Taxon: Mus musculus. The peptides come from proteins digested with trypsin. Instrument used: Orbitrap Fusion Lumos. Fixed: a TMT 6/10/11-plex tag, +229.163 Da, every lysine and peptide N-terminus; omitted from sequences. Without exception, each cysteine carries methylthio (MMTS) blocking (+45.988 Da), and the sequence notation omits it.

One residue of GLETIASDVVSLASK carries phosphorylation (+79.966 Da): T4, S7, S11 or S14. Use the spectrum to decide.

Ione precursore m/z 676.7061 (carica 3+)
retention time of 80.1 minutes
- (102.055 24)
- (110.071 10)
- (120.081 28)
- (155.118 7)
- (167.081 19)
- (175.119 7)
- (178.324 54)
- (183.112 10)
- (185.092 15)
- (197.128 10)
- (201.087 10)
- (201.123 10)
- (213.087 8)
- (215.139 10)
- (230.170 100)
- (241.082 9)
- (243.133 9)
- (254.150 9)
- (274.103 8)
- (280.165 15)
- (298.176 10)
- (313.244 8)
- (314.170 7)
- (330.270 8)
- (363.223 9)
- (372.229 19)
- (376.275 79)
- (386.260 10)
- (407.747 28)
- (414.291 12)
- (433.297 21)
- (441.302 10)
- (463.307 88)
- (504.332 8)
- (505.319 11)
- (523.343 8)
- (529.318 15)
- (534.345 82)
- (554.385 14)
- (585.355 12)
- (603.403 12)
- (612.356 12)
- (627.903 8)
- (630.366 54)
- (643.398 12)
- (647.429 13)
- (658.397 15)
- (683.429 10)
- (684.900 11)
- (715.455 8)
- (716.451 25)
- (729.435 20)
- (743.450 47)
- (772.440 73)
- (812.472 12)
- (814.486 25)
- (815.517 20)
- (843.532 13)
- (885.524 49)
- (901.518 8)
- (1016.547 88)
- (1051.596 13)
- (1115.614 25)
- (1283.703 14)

S11, not S14, is consistent with y2 at 463.307, y3 at 534.345 and y4 at 647.429. The observation of b7 at 901.518, b8 at 1016.547 and b9 at 1115.614 is consistent with S11 and inconsistent with S7. Looking at b4 at 630.366, b5 at 743.450 and b8 at 1016.547, the match is with S11, not with T4. Modified at S11: GLETIASDVVS(+79.97)LASK.

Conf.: very high
Peak annotations:
y1: 376.275
y2: 463.307
y3: 534.345
y4: 647.429
b3: 529.318
b4: 630.366
b5: 743.450
b6: 814.486
b7: 901.518
b8: 1016.547
b9: 1115.614
y5-H3PO4: 716.451
y6-H3PO4: 815.517
b4-H2O: 612.356
b11-H3PO4: 1283.703
a5: 715.455
internal-TI-H2O: 197.128
internal-TI: 215.139
internal-LE: 243.133
internal-ASD: 274.103
internal-DVV: 314.170
imm(E): 102.055
intact tag: 230.170